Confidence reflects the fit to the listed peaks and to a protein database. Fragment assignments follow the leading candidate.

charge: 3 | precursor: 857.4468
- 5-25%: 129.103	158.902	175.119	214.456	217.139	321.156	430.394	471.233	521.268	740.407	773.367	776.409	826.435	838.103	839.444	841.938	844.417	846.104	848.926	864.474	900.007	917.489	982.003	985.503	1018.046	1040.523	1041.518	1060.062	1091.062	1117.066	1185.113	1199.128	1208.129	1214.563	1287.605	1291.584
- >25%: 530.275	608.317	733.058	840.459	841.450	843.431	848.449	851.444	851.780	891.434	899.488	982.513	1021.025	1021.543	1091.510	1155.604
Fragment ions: y_1+ +R = 175.119, y_5+ = 608.317, y_8+ +PGE = 891.434, y_10+ +AE = 1091.510, y_17++ = 899.488, y_20++ +GGE = 1021.025, y_21+++ +R = 733.058, b_4+ = 530.275, b_7+ +GGE = 773.367, b_9++ +AP = 471.233, b_10+ +V = 1040.523, b_14++ = 740.407, b_16++ +AE = 840.459, b_18++ +PG = 917.489, b_19++ +E = 982.003, b_21++ +GV = 1060.062, b_22++ +N = 1117.066, y_2-NH3+ = 321.156, y_12-NH3+ = 1287.605, a_2+ = 217.139, prec-H2O+++ = 851.444, prec-NH3+++ = 851.780, b_10+ M+1 = 1041.518
What it could be:
1) MLERGGEAPVILGRAEPGEGVNYR [0.90]
Precursor error: +4.5 ppm
Explained intensity: 53%
Bonds covered: 12 of 23
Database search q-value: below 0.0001
Observed mass: 2569.319 Da
Stretches of unproven order: M1-E3, G5-E7, A8-P9, I11-R14, A15-E16, P17-G18, G20-V21

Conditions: Source species: Acididesulfobacillus acetoxydans. Recorded for this sample: strain: DSM 29876; material: cells; medium: anoxic basal medium with glycerol and yeast extract; time: mid-exponential phase; treatment: sulfate as electron acceptor (20 mM sulfate). The peptides come from proteins digested with trypsin. The instrument was Orbitrap Exploris 480, and the fragmentation method was HCD.